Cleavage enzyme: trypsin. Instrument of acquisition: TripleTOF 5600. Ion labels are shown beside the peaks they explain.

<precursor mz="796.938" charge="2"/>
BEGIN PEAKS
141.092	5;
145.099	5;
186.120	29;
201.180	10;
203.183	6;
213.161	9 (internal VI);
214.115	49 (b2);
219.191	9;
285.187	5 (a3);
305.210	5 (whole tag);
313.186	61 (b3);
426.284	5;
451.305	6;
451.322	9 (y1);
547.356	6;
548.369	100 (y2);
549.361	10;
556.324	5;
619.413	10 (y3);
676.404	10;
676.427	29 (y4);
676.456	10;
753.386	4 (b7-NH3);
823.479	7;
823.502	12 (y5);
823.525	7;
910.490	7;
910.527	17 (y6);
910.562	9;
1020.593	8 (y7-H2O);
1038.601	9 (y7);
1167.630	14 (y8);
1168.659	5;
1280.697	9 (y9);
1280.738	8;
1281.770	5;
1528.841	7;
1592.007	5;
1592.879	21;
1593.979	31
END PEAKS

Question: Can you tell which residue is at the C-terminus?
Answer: It is lysine (K).

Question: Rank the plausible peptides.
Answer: NVVIEQSFGAPK(itraq8)
Match probability: 99%
Close rivals: n/a